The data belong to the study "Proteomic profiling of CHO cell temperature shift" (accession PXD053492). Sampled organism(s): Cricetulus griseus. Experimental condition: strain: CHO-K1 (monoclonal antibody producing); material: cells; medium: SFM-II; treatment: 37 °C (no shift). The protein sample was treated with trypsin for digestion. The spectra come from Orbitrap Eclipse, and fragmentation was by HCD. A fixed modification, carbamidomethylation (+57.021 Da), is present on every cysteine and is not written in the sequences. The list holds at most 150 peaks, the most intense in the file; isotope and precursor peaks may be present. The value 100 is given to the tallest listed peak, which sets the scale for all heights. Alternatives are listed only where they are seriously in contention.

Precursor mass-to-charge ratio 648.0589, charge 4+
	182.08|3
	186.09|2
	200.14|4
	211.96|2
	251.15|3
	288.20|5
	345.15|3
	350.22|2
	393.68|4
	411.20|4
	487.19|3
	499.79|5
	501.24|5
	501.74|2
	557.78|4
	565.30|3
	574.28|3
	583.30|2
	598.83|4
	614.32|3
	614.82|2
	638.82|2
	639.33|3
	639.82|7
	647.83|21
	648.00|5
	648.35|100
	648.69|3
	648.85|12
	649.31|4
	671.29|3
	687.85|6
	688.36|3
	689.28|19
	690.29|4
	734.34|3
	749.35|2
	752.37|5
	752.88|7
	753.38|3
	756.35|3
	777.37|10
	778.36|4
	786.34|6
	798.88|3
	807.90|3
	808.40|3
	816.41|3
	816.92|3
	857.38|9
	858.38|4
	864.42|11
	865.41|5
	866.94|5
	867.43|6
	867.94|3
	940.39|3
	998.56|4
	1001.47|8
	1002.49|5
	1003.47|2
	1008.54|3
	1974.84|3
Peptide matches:
#1 TTAHYDPATQEFIIHSPDFEAAK 0.99
Mods: none | Formula: C117H169N29O38 | Precursor error: -4.6 ppm | Bond coverage: 13 of 22 | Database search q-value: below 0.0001 | Species: Cricetulus griseus | Observed mass: 2588.206 Da | Order not fixed by the main ion series: T1-H4, Y5-D6, P17-D18, F19-K23
Explained peaks:
y2-H2O	200.14
int(IH)	251.15
b6^2	345.15
b7^2	393.68
b4	411.20
int(AHYD)	487.19
y9^2	501.24
y9^2 13C	501.74
y10^2	557.78
y5	565.30
y11^2	614.32
b6-H2O	671.29
y12^2	687.85
b6	689.28
b6 13C	690.29
y13^2	752.37
y7	777.37
b7	786.34
y14-NH3^2	807.90
y14-NH3^2 13C	808.40
y14^2	816.41
y14^2 13C	816.92
b8	857.38
b8 13C	858.38
y8	864.42
y15^2	866.94
y9	1001.47